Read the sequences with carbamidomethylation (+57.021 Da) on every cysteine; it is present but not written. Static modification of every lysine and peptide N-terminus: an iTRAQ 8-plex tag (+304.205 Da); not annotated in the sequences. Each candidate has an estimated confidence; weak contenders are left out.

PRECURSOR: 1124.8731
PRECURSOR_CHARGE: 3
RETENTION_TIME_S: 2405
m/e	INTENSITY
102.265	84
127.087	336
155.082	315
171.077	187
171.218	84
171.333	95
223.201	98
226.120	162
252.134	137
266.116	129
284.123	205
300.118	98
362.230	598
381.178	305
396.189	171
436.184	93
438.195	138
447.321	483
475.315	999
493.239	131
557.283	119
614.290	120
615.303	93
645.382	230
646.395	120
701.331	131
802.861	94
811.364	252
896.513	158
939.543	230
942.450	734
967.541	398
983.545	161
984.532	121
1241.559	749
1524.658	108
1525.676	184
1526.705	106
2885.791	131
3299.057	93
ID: GLP(+15.99)GPPGAP(+15.99)GPQGFQGPPGEP(+15.99)GEP(+15.99)GASGPMGPR (less likely, 35%)
Observed mass: 3371.597 Da
Labelled peaks:
127.087 → internal-GP-CO
155.082 → internal-GP
171.077 → internal-P(+15.99)G
252.134 → internal-GPP
284.123 → internal-PGE
300.118 → internal-GEP(+15.99)
362.230 → b1
447.321 → a2
475.315 → b2
493.239 → internal-P(+15.99)GPPGA
557.283 → y5
645.382 → b4
701.331 → y7
802.861 → y17-NH3++
811.364 → y17++
896.513 → b7
939.543 → a8
942.450 → y10
967.541 → b8
1241.559 → y13
1524.658 → y16

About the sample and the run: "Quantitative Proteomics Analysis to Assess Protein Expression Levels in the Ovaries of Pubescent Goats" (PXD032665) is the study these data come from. Taxon: Capra hircus. Conditions of this sample: strain: Anhui white goat; material: ovary; itraq mix: prepubertal and pubertal ovaries. Proteolysis: trypsin. Instrument for these spectra: Q Exactive HF.